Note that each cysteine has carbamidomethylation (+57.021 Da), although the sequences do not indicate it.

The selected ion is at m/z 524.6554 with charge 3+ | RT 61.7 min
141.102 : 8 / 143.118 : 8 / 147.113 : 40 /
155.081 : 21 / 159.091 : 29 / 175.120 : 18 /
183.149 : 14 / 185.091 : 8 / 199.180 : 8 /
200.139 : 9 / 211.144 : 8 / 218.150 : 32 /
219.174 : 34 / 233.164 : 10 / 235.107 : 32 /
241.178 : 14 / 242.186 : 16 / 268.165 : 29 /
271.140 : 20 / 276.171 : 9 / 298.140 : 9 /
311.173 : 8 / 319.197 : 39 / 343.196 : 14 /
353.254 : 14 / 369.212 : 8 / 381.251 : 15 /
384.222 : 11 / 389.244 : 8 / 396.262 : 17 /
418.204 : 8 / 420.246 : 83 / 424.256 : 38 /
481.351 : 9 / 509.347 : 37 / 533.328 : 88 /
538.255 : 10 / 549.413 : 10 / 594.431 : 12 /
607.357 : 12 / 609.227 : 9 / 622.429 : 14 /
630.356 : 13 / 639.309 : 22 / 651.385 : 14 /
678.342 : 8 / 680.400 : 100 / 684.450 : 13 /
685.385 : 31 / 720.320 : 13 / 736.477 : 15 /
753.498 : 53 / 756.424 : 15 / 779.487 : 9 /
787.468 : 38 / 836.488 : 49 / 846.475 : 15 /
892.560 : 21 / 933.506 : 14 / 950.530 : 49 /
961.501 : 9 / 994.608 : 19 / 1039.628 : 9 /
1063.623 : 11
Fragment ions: 147.113 (y1) | 218.150 (y2) | 319.197 (y3) | 420.246 (y4) | 533.328 (y5) | 680.400 (y6) | 836.488 (y7) | 950.530 (y8) | 1063.623 (y9) | 242.186 (b2) | 396.262 (b4) | 509.347 (b5) | 622.429 (b6) | 736.477 (b7) | 892.560 (b8) | 1039.628 (b9) | 200.139 (y2-18) | 933.506 (y8-17) | 141.102 (b3-18(2+)) | 481.351 (a5) | 594.431 (a6) | 155.081 (int GP) | 183.149 (int PL-28) | 211.144 (int PL) | 268.165 (int GPL) | 271.140 (int NK(fo)) | 381.251 (int GPLL) | 384.222 (int LNK(fo))
Call: LKGPLLNK(fo)FLTTAK [90%]
Modifications: formylation on K8 | Formula: C74H126N18O19 | Bonds covered: 11 of 13 | Source protein: Complement C3 (C3, P01024) | Protein positions: 1202-1215 | Species: Homo sapiens | Neutral mass: 1570.944 Da | Order not shown by the fragments: L1-K2, G3-P4

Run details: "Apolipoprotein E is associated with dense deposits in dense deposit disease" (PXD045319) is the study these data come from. Organism(s): Homo sapiens. The study compares the glomerular proteome of two forms of C3 glomerulopathy, dense deposit disease and C3 glomerulonephritis, to explain why deposits appear dense only in dense deposit disease. Glomeruli were laser-microdissected from kidney biopsies of patient cases and controls and analysed by label-free LC-MS/MS. Conditions of this sample: material: laser-microdissected glomeruli (FFPE kidney biopsy); clinical group: dense deposit disease. The digest was prepared with trypsin.